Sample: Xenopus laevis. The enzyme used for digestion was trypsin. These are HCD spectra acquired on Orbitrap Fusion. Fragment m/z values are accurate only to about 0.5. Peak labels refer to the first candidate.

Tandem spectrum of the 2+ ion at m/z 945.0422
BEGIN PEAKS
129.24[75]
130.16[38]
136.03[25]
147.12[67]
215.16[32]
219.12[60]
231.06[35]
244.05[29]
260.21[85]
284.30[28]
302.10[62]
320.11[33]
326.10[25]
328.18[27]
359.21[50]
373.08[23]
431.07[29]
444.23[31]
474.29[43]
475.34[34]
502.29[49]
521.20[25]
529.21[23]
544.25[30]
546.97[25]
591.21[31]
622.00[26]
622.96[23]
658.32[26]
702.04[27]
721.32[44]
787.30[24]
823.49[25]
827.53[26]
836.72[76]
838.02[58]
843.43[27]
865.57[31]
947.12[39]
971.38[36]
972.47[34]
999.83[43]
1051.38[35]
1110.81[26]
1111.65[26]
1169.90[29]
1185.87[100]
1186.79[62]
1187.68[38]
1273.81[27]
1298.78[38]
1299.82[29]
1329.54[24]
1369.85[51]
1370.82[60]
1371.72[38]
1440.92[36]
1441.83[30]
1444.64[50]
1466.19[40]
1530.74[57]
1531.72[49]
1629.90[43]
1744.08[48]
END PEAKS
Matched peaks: y1 +K = 147.12 | y2 +I = 260.21 | y3 +V = 359.21 | y4 +D = 474.29 | y10 = 1185.87 | y11 +I = 1298.78 | y12 +A = 1369.85 | y13 +A = 1440.92 | b2 +FA = 219.12 | b3 +T = 320.11 | b6 +EAA = 591.21 | b14 = 1530.74 | b15 +V = 1629.90 | b3-18 = 302.10 | b4-18 = 431.07 | b5-18 = 502.29 | b8-18 = 787.30 | y10 13C = 1186.79 | y11 13C = 1299.82 | y13 13C = 1441.83 | b14 13C = 1531.72
Rank 1: FATEAAITILRIDDVIK (0.99)
Modified residues: none | Mass error: +1.5 ppm | Precursor neutral mass: 1888.070 Da